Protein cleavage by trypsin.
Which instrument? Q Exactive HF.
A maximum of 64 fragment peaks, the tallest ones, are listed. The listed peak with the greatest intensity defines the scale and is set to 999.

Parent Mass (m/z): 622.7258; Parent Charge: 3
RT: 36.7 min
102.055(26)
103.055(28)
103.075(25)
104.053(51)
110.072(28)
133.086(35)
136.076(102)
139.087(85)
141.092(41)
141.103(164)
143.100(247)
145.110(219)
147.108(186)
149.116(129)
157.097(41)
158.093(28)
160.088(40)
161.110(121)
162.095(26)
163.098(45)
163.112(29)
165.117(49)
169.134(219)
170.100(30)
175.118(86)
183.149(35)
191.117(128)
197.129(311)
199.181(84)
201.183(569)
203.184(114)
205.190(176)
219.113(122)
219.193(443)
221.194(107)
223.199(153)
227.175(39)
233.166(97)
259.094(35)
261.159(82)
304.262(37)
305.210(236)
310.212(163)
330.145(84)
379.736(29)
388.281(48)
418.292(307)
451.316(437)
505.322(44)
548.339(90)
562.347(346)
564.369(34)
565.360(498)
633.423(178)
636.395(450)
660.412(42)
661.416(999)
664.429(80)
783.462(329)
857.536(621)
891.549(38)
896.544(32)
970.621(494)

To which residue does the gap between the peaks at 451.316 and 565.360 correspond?
Between the peaks lies a gap of 114.044, matching asparagine (N), for which the residue mass is 114.043.

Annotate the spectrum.
451.316 y1, 565.360 y2, 636.395 y3, 783.462 y4, 896.544 y5, 418.292 b1, 505.322 b2, 562.347 b3, 661.416 b4, 857.536 b6, 970.621 b7, 633.423 a4, 157.097 GV internal, 169.134 VP-CO internal, 191.117 FA-CO internal, 197.129 VP internal, 199.181 LI-CO internal, 219.113 FA internal, 227.175 LI internal, 233.166 IF-CO internal, 261.159 IF internal, 310.212 PVL internal, 305.210 cleaved tag

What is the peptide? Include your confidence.
(+304.21)-LSGVPVLIFANK(+304.21)
Estimated confidence: 99%
Alternative assignments: none close

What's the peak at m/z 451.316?
The peak at m/z 451.316 belongs to y1, i.e. the last residue (K), charge 1+.

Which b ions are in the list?
b1, b2, b3, b4, b6 and b7.

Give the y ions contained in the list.
y1, y2, y3, y4 and y5.

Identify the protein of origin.
ADP-ribosylation factor-like protein 3 (ARL3, A0A3Q1FWJ2), residues 141 to 152.